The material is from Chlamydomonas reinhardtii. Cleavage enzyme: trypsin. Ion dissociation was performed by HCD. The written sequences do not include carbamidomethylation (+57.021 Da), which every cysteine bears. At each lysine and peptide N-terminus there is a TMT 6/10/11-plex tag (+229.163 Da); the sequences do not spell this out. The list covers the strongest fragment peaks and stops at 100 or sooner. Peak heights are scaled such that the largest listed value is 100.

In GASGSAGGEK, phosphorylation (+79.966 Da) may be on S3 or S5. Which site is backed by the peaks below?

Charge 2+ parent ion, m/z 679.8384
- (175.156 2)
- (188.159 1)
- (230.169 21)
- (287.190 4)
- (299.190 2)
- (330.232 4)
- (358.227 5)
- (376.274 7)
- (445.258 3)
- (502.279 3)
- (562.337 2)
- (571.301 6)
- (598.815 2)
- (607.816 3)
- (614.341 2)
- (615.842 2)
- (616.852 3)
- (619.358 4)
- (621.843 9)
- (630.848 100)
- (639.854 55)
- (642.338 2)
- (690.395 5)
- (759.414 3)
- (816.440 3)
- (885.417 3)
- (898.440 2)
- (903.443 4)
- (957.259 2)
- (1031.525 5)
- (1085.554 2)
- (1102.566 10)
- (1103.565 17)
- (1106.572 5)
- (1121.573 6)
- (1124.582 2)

S5 is the site: GASGS(+79.97)AGGEK. ion(s): b3 at 445.258 and b4 at 502.279 | fits: S5 | does not fit: S3.

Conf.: very high
Annotation:
tag ion: 230.169
b1: 287.190
a2: 330.232
b2: 358.227
y1: 376.274
b3: 445.258
b4: 502.279
y3: 562.337
b5-H3PO4: 571.301
y4: 619.358
p-H3PO4++: 630.848
b6-H3PO4: 642.338
y5: 690.395
y6-H3PO4: 759.414
y7-H3PO4: 816.440
b9-H3PO4: 885.417